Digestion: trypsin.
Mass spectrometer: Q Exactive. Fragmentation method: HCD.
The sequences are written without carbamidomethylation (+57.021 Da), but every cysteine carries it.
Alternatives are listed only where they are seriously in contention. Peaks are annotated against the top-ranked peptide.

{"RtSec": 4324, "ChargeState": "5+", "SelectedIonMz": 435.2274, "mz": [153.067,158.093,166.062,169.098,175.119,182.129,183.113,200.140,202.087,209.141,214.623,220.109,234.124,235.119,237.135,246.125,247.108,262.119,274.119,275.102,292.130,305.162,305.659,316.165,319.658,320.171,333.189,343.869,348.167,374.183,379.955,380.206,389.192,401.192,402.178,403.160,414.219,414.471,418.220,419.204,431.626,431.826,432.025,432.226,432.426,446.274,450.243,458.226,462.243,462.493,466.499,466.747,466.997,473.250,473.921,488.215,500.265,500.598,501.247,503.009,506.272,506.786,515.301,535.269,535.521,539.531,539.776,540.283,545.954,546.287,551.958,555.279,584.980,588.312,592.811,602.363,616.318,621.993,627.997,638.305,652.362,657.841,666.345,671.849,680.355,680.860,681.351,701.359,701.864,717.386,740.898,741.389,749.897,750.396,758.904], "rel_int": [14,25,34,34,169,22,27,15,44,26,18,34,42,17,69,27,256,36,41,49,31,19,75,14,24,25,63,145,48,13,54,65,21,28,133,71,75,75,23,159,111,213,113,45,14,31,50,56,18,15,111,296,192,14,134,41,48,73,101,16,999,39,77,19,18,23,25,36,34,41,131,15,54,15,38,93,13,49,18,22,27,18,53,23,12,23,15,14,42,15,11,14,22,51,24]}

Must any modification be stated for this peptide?
Nope.

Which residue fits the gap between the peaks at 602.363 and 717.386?
The step is 115.023; aspartate (D) has residue mass 115.027 and matches it.

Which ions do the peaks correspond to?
{"158.093": "y1-NH3", "169.098": "PA internal", "175.119": "y1", "209.141": "VH-CO internal", "235.119": "HP internal", "237.135": "VH internal", "274.119": "b2-H2O", "275.102": "b2-NH3", "292.130": "b2", "316.165": "y3-NH3", "319.658": "b5-H2O++", "333.189": "y3", "343.869": "y9+++", "402.178": "b3-H2O", "403.160": "b3-NH3", "431.626": "prec-H2O^5", "431.826": "prec-NH3^5", "432.025": "prec-NH3^5 isotope", "432.226": "prec-NH3^5 2nd isotope", "432.426": "prec-NH3^5 3rd isotope", "446.274": "y4", "450.243": "y12+++", "462.243": "QVHP internal", "473.921": "y13+++", "488.215": "PAFGD internal", "501.247": "b4-H2O", "506.272": "y14+++", "506.786": "y9-NH3++", "515.301": "y9++", "551.958": "y15+++", "584.980": "y16+++", "592.811": "y11-NH3++", "602.363": "y6", "638.305": "b5-H2O", "666.345": "y12-NH3++", "701.864": "y13-NH3++", "717.386": "y7", "749.897": "y14-H2O++", "750.396": "y14-NH3++", "758.904": "y14++"}

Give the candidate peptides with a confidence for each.
QYQVHPAFGDRRDGVISAR (0.99)

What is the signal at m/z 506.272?
The identity of the m/z 506.272 peak is y14+++: the last 14 residues (PAFGDRRDGVISAR), charge 3+.

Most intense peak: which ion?
For m/z 506.272, the assignment is y14+++: the last 14 residues (PAFGDRRDGVISAR), charge 3+.

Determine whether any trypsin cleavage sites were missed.
Yes, 2; the enzyme did not cut after R11 and R12.

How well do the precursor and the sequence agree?
Error in ppm: +1.0 (calculated m/z 435.2270).